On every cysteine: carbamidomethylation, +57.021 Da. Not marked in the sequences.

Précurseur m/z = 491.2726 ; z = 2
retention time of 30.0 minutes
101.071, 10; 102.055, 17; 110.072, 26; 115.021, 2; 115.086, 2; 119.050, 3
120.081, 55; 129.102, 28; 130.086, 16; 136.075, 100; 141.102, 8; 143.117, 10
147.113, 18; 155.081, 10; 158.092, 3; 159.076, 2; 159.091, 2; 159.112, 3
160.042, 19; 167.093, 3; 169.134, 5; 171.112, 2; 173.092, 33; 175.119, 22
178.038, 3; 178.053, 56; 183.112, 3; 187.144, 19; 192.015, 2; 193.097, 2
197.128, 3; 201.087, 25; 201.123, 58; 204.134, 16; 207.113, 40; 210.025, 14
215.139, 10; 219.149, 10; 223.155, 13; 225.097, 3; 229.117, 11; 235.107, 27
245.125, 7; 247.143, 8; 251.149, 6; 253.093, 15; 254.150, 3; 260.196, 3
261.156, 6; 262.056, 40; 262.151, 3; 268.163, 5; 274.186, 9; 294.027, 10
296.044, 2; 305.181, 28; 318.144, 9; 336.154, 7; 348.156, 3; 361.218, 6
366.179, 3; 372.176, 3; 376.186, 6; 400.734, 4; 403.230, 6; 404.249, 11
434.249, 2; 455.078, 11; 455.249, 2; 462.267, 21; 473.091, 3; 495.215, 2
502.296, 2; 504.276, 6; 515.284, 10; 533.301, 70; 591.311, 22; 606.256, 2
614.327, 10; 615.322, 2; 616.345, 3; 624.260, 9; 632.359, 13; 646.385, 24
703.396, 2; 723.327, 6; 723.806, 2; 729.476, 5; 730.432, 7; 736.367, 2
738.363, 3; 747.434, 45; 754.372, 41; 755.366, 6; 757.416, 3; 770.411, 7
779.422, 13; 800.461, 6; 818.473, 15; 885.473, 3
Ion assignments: y1 +R 175.119, y2 +S 262.151, y3 +V 361.218, y4 +T 462.267, y5 +A 533.301, y6 +L 646.385, y7 +T 747.434, y8 +A 818.473, b2 +YA 235.107, b3 +T 336.154, y1-NH3 158.092, y2-NH3 245.125, y8-H2O 800.461, y8-H2O^2+ 400.734, b3-H2O 318.144, a2 207.113, Imm-Y 136.075
Putative peptide: YATLATVSR
Match confidence: near certain
Mods: none; Calculated monoisotopic mass: 980.5291 Da; Precursor error: +1.6 ppm; Backbone bonds with an ion: 8 of 8; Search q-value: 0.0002; Protein's organism: Mus musculus; Order taken from the database: none

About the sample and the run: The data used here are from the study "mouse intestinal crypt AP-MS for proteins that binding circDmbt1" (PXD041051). Sample organism: Mus musculus. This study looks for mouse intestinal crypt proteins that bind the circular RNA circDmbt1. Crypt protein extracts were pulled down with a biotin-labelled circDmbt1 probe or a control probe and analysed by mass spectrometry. Sample conditions: material: intestinal crypt protein extract; treatment: circDmbt1 RNA probe pull-down; extract: biotin RNA probe pull-down eluate. Digest: trypsin. Recorded with HCD fragmentation (instrument: Q Exactive).